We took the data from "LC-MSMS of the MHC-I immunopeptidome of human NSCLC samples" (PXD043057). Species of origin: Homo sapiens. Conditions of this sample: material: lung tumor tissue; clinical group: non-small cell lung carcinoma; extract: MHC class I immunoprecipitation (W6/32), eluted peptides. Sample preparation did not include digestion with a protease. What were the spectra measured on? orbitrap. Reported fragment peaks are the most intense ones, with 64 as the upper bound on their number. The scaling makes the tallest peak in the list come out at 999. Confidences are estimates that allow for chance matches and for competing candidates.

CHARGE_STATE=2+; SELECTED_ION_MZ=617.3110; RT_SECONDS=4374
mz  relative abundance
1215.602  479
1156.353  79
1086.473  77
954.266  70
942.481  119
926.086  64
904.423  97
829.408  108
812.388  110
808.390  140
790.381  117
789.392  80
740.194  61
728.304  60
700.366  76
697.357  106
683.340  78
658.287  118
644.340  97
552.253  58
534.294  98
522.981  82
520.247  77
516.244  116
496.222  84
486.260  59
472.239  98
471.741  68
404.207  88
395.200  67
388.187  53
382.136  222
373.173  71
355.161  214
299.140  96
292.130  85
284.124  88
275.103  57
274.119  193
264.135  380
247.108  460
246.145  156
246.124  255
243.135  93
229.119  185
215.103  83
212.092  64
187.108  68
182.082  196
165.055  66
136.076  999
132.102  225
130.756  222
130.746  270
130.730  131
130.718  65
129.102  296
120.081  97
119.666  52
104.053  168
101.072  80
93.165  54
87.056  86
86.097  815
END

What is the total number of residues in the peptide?
It contains 9 residues.

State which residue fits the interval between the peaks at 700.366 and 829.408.
Peak-to-peak difference 129.042; matches glutamate (E), residue mass 129.043.

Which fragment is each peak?
132.102 is y1, 246.145 is y2, 700.366 is y5, 829.408 is y6, 942.481 is y7, 471.741 is y7(2+), 292.130 is b2, 229.119 is y2-NH3, 683.340 is y5-NH3, 812.388 is y6-NH3, 274.119 is b2-H2O, 275.103 is b2-NH3, 388.187 is b3-NH3, 516.244 is b4-H2O, 644.340 is b5-H2O, 808.390 is b6-NH3, 404.207 is b6-H2O(2+), 101.072 is a1, 264.135 is a2, 243.135 is internal LE, 534.294 is internal YLEK, 86.097 is immonium L/I, 87.056 is immonium N, 136.076 is immonium Y

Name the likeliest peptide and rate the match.
QYLEKYYNL
Est. probability: 0.99

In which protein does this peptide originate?
Stromelysin-2 (MMP10, P09238), residues 36 to 44.